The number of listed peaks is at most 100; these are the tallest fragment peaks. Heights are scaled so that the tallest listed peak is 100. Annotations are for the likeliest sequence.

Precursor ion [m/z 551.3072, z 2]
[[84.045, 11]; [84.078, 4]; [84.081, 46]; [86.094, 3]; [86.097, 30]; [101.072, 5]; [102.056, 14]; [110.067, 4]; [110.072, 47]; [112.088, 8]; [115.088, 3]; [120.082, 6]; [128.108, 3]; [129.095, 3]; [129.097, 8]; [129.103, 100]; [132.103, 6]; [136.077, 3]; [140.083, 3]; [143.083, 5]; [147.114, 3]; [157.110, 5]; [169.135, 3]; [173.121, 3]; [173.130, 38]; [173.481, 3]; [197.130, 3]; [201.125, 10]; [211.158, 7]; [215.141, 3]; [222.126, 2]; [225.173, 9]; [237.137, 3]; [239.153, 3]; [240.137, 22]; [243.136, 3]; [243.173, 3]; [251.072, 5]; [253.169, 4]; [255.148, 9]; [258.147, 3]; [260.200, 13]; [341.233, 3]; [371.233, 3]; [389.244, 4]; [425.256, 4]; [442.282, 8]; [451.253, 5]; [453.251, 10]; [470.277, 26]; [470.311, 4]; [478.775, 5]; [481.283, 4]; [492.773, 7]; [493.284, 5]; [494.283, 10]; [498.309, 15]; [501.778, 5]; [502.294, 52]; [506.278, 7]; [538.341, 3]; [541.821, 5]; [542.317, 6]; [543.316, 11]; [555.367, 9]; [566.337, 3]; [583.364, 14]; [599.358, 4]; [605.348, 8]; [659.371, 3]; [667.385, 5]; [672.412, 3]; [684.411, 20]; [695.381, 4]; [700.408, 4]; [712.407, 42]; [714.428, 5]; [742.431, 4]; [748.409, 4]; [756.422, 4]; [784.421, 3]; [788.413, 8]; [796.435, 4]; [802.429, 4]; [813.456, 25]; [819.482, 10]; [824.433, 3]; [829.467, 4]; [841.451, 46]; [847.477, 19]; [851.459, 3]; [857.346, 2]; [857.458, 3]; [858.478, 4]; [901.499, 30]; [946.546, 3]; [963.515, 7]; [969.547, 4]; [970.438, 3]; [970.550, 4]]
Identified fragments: 84.045 [imm E-H2O], 86.097 [imm L/I], 102.056 [imm E], 110.072 [imm H], 112.088 [imm R-NH3], 120.082 [imm F], 173.130 [a2], 201.125 [b2], 237.137 [y2-H2O], 255.148 [y2], 451.253 [y7²⁺], 492.773 [b8²⁺], 599.358 [b5], 659.371 [y5], 672.412 [a6], 700.408 [b6], 788.413 [y6], 819.482 [a7], 829.467 [b7-H2O], 847.477 [b7], 901.499 [y7]
Top candidate: TVIERTFHV (near certain)
Modified residues: none | Formula: C50H80N14O14 | Error: +1.8 ppm | Share of listed intensity explained: 27% | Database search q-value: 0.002 | Measured neutral mass: 1100.600 Da | Residues whose order the peaks leave open: T1-V2
Further peaks fit a co-eluting peptide: RVIEPFSRV (2+), giving 498.309 [b4], 605.348 [y5], 742.431 [b6], 946.546 [y8]

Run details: The sample was taken from Homo sapiens. Note that the peptides were measured with no protease digestion. Data were collected with HCD fragmentation on Orbitrap Fusion.